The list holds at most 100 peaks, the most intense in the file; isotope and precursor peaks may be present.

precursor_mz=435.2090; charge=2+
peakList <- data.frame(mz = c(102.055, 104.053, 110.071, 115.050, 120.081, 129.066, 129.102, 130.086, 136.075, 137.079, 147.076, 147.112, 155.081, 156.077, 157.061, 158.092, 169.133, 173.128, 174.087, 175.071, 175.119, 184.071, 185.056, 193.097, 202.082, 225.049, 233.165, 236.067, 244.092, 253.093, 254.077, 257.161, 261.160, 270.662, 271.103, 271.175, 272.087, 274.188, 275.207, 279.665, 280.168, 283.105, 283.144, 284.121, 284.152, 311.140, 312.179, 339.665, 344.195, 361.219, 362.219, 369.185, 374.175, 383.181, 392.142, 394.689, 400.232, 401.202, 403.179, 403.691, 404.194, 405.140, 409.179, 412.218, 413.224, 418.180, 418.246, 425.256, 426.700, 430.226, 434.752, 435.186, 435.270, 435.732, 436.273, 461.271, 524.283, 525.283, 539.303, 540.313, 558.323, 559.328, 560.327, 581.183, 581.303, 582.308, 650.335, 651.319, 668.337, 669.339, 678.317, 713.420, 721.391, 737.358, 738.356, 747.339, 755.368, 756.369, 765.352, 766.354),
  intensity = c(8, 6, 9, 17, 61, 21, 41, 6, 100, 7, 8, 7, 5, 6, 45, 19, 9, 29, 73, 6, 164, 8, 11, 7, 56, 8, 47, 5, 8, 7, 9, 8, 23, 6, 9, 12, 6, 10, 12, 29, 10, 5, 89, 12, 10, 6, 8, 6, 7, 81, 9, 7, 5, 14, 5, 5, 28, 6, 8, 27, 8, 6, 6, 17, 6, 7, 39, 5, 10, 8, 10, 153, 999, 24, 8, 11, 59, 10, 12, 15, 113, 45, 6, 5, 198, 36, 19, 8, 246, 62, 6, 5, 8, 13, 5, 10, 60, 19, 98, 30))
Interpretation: NSSGYSVR
Confidence: almost certain
Other contenders: -
Chemical formula: C35H56N12O14; Calculated mass: 868.4039 Da; Intensity explained: 37%; Bond coverage: 7 of 7; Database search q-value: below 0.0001; From protein: site-specific DNA-methyltransferase (adenine-specific) (Amuc_1521, B2ULF5); Position in protein: 345-352; Observed mass: 868.403 Da; Order not fixed by the main ion series: none
Fragment ions:
* 136.075 = imm. Y
* 137.079 = imm. Y iso1
* 147.076 = int. SS-CO
* 157.061 = int. SS-H2O
* 158.092 = y1-NH3
* 174.087 = a2
* 175.071 = int. SS
* 175.119 = y1
* 184.071 = b2-H2O
* 185.056 = b2-NH3
* 202.082 = b2
* 257.161 = y2-NH3
* 271.103 = b3-H2O
* 272.087 = b3-NH3
* 274.188 = y2
* 344.195 = y3-NH3
* 361.219 = y3
* 362.219 = y3 iso1
* 369.185 = y7-H2O 2+
* 426.700 = p-NH3 2+
* 524.283 = y4
* 525.283 = y4 iso1
* 581.303 = y5
* 582.308 = y5 iso1
* 668.337 = y6
* 669.339 = y6 iso1
* 737.358 = y7-H2O
* 738.356 = y7-H2O iso1
* 755.368 = y7
* 756.369 = y7 iso1

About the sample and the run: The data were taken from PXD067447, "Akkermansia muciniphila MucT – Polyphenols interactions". Sample source (organism): Akkermansia muciniphila ATCC BAA-835. Sample conditions: strain: MucT (ATCC BAA-835); material: cells; medium: basal medium; treatment: vehicle control; time: 21 h. Proteins were proteolysed with trypsin. Instrument: Orbitrap Exploris 480 (fragmentation by HCD).